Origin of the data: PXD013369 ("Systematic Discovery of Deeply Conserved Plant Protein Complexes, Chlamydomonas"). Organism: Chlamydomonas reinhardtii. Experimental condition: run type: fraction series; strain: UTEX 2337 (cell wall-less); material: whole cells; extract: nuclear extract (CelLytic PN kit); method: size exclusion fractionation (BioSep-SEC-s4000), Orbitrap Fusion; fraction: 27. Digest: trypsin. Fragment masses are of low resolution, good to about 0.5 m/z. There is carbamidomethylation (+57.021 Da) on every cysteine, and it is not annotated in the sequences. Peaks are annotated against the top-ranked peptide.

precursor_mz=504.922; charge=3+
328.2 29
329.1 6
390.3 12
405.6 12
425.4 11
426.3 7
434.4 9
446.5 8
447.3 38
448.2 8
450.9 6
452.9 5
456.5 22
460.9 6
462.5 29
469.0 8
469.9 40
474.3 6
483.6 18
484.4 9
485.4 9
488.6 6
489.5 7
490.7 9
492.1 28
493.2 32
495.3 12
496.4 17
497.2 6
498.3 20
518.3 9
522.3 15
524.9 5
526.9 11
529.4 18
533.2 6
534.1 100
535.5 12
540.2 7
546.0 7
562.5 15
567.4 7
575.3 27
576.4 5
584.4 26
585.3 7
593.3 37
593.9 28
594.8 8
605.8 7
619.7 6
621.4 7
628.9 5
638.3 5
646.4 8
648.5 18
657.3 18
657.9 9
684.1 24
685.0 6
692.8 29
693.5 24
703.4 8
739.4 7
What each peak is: 390.3 (y3 +SQR); 447.3 (y4 +G); 518.3 (y5 +A); 575.3 (y6 +G); 646.4 (y7 +A); 703.4 (y8 +G); 593.3 (y14^2); 628.9 (y15^2 +A); 657.3 (y16^2 +G); 692.8 (y17^2 +A); 328.2 (b5); 496.4 (b7 +PA); 567.4 (b8 +A); 638.3 (b9 +A); 434.4 (b12^2 +ATG); 469.9 (b13^2 +A); 498.3 (b14^2 +G); 534.1 (b15^2 +A); 562.5 (b16^2 +G); 425.4 (b6 or b12-H2O^2); 448.2 (y4 iso1); 497.2 (b7 iso1); 576.4 (y6 iso1)
Candidates:
1) GAAGAPAAAATGAGAGSQR: 0.99
Mods: none; Intensity explained: 48%; Backbone bonds with an ion: 13 of 18; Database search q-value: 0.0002; Precursor neutral mass: 1511.744 Da